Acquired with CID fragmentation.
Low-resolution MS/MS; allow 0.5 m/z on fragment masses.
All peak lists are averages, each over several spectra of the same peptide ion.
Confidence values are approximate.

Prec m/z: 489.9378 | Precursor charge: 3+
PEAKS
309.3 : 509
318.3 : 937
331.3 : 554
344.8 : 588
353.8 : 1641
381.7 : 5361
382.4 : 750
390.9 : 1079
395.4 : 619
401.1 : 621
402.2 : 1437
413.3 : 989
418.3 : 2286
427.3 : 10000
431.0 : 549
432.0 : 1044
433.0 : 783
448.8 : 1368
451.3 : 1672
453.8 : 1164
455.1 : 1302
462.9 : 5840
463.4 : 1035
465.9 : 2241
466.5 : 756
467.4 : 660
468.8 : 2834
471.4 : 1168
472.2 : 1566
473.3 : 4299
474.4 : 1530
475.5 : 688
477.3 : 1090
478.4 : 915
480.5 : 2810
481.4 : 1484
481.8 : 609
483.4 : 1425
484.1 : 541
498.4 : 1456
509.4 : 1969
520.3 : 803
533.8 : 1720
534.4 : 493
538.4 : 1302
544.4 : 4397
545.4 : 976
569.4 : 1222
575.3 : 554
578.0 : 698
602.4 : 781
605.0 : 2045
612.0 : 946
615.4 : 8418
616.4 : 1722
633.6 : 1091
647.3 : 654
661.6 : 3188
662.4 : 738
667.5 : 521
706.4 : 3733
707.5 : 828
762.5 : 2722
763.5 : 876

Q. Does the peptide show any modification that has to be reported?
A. Yes, this peptide has oxidation on M8.

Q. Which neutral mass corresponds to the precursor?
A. Evaluating 3 × (m/z − 1.00728) gives 1466.792 Da.

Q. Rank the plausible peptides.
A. THLVSPAM(ox)AAAAAIK - 0.99

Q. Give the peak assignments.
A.
- b8++, 427.3
- y7 or y13++, 615.4
- b9++, 462.9
- y8++, 381.7
- y6, 544.4
- y5, 473.3
- b7, 706.4
- b14++, 661.6
- y8, 762.5
- y10++, 465.9
- b13++, 605.0
- y11++, 509.4
- b11++, 533.8
- b4, 451.3
- b7++, 353.8
- y5 13C, 474.4
- b10++, 498.4
- y4, 402.2
- b5, 538.4
- b12++, 569.4
- y6 13C, 545.4
- b6++, 318.3
- y8 13C, 763.5
- b7 13C, 707.5
- b5-H2O, 520.3
- y3, 331.3

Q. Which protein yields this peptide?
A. 3-isopropylmalate dehydratase (leu2, O14289), residues 455 to 469.

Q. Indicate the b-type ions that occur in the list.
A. b4, b5, b6, b7, b8, b9, b10, b11, b12, b13 and b14.

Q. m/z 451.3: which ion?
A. mz=451.3; ion=b4; description=the first 4 residues (THLV), charge 1+

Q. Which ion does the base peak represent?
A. mz=427.3; ion=b8++; description=the first 8 residues (THLVSPAM), charge 2+